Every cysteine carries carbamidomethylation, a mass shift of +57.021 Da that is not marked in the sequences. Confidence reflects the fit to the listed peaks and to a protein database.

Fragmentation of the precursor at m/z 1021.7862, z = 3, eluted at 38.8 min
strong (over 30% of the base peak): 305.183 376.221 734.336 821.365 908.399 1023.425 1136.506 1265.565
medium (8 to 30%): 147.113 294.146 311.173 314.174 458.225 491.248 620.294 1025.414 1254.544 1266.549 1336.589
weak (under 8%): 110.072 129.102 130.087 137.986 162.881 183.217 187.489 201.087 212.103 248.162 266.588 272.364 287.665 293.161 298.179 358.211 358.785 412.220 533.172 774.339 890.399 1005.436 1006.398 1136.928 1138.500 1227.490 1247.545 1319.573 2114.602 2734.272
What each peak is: {"y1 +K": 147.11, "y2 +T": 248.16, "y3 +G": 305.18, "y4 +A": 376.22, "y5 +D": 491.25, "y6 +E": 620.29, "y7 +N": 734.34, "y8 +S": 821.37, "y9 +S": 908.40, "y10 +D": 1023.43, "y11 +L": 1136.51, "y12 +E": 1265.57, "y13 +A": 1336.59, "b2 +NP": 212.10, "b3 +V": 311.17, "b4 +T": 412.22, "b11": 1254.54, "y1-18": 129.10, "y1-17": 130.09, "y4-18": 358.21, "y10-17": 1006.40, "y12-18": 1247.55, "y13-17": 1319.57, "b3-18": 293.16, "b3-17": 294.15, "AE internal": 201.09, "PVT internal": 298.18, "LAE internal": 314.17, "immonium H": 110.07}
Potential peptides:
1. NPVTMQESHTESESGLAELDSSNEDAGTK 0.99
Mass error: +3.6 ppm | Bonds covered: 17 of 28 | Taxon: Homo sapiens | Observed mass: 3062.337 Da

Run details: Derived from Homo sapiens. The spectra were recorded with HCD fragmentation.